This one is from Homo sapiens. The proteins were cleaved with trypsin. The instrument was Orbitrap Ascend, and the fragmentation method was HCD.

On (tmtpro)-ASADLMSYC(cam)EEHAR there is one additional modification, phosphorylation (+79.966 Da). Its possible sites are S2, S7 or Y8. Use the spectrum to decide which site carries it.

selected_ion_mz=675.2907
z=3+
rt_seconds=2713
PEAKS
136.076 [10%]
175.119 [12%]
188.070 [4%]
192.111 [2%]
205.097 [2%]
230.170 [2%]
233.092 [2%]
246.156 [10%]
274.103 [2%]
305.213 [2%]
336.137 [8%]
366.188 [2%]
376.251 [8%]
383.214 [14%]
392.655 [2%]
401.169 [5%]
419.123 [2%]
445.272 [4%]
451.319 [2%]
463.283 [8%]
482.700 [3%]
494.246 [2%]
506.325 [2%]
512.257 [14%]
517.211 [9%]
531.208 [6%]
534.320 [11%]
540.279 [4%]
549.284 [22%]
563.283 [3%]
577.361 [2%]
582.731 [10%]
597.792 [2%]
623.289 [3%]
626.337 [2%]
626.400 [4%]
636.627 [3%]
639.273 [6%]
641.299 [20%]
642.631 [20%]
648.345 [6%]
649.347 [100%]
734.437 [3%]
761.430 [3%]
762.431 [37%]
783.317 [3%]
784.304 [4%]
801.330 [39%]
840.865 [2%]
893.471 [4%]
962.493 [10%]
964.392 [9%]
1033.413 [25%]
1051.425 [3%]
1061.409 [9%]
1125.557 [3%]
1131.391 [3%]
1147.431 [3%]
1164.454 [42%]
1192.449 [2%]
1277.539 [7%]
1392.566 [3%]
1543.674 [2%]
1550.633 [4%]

Ion evidence (y7++ at 482.700 and y7+ at 964.392) fits S7, not Y8. Compatible with b3+ at 534.320, b4+ at 649.347 and b5+ at 762.431: S7. Not compatible: S2. S7 bears the modification, and the peptide is (tmtpro)-ASADLMS(ph)YC(cam)EEHAR.

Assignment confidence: secure, 99%
Fragment annotation: Imm-Y = 136.076, y1+ = 175.119, y3++ = 192.111, y2+ = 246.156, internal-SAD = 274.103, tag ion = 305.213, y3-NH3+ = 366.188, b1+ = 376.251, y3+ = 383.214, y6-NH3++ = 392.655, y6++ = 401.169, internal-C(cam)EE = 419.123, b2-H2O+ = 445.272, b2+ = 463.283, y7++ = 482.700, y4-H2O+ = 494.246, a3+ = 506.325, y4+ = 512.257, y8-H3PO4++ = 517.211, b3+ = 534.320, y9-H3PO4++ = 582.731, y5-H2O+ = 623.289, y10-H3PO4++ = 639.273, y5+ = 641.299, prec-H3PO4+++ = 642.631, b4+ = 649.347, a5+ = 734.437, b5+ = 762.431, y6-H2O+ = 783.317, y6-NH3+ = 784.304, y6+ = 801.330, b12-H3PO4++ = 840.865, b6+ = 893.471, b7-H3PO4+ = 962.493, y7+ = 964.392, y8-H3PO4+ = 1033.413, b8-H3PO4+ = 1125.557, y8+ = 1131.391, y9-H3PO4+ = 1164.454, y10-H3PO4+ = 1277.539, y11-H3PO4+ = 1392.566, b11-H3PO4+ = 1543.674, y13-H3PO4+ = 1550.633